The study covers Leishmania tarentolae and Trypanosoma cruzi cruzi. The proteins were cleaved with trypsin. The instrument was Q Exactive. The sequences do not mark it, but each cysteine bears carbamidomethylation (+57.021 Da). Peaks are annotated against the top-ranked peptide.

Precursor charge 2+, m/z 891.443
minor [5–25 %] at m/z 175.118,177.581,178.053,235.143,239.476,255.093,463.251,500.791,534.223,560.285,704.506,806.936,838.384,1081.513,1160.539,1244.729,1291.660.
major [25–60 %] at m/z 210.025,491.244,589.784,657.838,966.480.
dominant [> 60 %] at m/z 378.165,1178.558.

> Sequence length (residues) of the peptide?
14 residues.

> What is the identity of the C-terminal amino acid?
The residue is arginine (R).

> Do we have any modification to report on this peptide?
Yes. What should be reported: deamidation on N7.

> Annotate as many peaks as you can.
175.12 (y1), 235.14 (a2), 378.17 (b3), 491.24 (b4), 589.78 (y9^2), 838.38 (y6), 966.48 (y7), 1081.51 (y8), 1160.54 (y9-H2O), 1178.56 (y9)

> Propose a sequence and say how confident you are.
VYDIIPN(+0.98)KYDTFHR - 0.98

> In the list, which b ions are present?
b3 and b4.

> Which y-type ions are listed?
y1, y6, y7, y8 and y9.

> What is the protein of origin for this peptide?
NIPSNAP domain-containing protein (C3747_85g204, A0A2V2WKI6, Trypanosoma cruzi), residues 21 to 34.

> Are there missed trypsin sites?
Number missed: 1, directly after K8.